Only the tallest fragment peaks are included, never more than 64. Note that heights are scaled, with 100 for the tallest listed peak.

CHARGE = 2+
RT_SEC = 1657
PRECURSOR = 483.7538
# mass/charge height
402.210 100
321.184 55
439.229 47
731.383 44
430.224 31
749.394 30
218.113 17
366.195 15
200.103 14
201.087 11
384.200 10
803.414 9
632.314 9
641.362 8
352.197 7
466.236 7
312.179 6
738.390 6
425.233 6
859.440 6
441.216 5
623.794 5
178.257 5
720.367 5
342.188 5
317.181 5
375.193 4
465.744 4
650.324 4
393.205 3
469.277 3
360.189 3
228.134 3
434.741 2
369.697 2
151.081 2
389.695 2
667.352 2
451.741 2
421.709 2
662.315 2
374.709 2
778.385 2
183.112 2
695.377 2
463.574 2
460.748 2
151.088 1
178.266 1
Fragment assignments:
- y2, 218.113
- y3, 317.181
- y6, 667.352
- y7, 738.390
- y7++, 369.697
- b6, 650.324
- b7, 749.394
- b8++, 439.229
- y2-H2O, 200.103
- y2-NH3, 201.087
- b6-H2O, 632.314
- b7-H2O, 731.383
- b7-H2O++, 366.195
- b8-H2O, 859.440
- b8-H2O++, 430.224
- internal VQ, 228.134
Rank 1: EVANHVVQA (high, 99%)
Elemental formula: C41H67N13O14 | Theoretical neutral mass: 965.4930 Da | Precursor error: +0.0 ppm | Explained intensity: 47% | Bonds covered: 5 of 8 | Protein's organism: Homo sapiens | Observed mass: 965.493 Da | Order not fixed by the main ion series: E1-V2, N4-V6

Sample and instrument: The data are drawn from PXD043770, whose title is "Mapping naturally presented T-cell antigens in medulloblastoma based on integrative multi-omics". The sample under study is from Homo sapiens. Recorded for this sample: material: brain tumor tissue; clinical group: medulloblastoma; extract: HLA class I immunoprecipitation (W6/32). Digestion: none; peptides measured without protease treatment. Run on Orbitrap Fusion Lumos, fragmented with CID.